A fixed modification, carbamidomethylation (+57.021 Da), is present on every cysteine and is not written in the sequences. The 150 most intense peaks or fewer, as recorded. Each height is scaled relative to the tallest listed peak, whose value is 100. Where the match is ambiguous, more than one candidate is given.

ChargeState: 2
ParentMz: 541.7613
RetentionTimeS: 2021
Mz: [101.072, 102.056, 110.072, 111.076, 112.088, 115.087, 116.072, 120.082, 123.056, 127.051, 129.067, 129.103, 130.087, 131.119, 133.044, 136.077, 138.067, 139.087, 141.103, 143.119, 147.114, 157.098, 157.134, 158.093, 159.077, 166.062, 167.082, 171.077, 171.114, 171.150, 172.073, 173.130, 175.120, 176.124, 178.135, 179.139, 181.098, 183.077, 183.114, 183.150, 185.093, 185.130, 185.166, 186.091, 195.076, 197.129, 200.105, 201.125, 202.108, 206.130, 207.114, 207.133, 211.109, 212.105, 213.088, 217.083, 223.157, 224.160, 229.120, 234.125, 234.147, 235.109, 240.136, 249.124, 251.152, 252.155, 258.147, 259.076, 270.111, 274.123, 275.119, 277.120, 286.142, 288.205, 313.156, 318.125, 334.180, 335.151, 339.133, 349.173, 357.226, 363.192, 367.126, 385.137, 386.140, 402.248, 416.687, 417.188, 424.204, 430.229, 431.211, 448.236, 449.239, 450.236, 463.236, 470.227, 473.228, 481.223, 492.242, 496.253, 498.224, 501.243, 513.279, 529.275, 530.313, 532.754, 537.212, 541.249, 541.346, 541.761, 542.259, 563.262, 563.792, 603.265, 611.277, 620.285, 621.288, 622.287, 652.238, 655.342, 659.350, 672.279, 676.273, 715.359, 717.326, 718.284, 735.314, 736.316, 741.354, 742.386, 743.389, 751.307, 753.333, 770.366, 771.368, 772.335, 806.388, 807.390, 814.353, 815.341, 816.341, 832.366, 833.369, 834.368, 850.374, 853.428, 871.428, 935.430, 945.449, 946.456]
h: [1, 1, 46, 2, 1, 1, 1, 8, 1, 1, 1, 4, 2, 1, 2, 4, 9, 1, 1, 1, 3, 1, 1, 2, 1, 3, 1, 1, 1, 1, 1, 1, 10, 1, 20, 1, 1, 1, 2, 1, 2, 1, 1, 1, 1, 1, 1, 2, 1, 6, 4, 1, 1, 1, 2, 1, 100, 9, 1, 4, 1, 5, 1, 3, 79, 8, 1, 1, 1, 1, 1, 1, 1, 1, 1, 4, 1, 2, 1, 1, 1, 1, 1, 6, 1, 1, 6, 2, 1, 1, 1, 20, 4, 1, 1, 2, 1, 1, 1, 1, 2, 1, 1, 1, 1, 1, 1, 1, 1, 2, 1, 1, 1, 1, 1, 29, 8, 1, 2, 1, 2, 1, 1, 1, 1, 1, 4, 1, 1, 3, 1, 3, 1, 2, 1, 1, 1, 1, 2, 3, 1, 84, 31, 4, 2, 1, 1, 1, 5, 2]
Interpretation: HLPDGN[Deamidated]ICR - 99%
Mods: deamidation on N6
Elemental formula: C44H71N15O15S
Theoretical neutral mass: 1081.4975 Da
Explained intensity: 77%
Bonds covered: 8 of 8
Protein: Serine hydrolase BPHL (BPHL, Q86WA6)
Residues: 218-226
Species: Homo sapiens
Order not shown by the fragments: none
Annotation:
175.120,y1
335.151,y2
448.236,y3
563.262,y4
620.285,y5
735.314,y6
832.366,y7
416.687,y7 2+
945.449,y8
473.228,y8 2+
251.152,b2
463.236,b4
158.093,y1-NH3
318.125,y2-NH3
431.211,y3-NH3
718.284,y6-NH3
814.353,y7-H2O
815.341,y7-NH3
223.157,a2
532.754,parent-H2O 2+
541.761,parent 2+
185.093,int(PD-CO)
201.125,int(N[Deamidated]I-CO)
213.088,int(PD)
229.120,int(N[Deamidated]I)
270.111,int(PDG)
274.123,int(IC)
286.142,int(GN[Deamidated]I)
385.137,int(PDGN[Deamidated])
498.224,int(PDGN[Deamidated]I)
110.072,imm H
112.088,imm R-NH3
133.044,imm C(cam)
111.076,imm H isotope
176.124,y1 isotope
224.160,a2 isotope
252.155,b2 isotope
386.140,int(PDGN[Deamidated]) isotope
417.188,y7 2+ isotope
449.239,y3 isotope
542.259,parent 2+ isotope
621.288,y5 isotope
622.287,y5 2nd isotope
736.316,y6 isotope
816.341,y7-NH3 isotope
833.369,y7 isotope
834.368,y7 2nd isotope
946.456,y8 isotope

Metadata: Organism: Homo sapiens. Sample details: method: Q Exactive, LC-MS/MS. Proteolysis: trypsin. Ion dissociation was performed by HCD.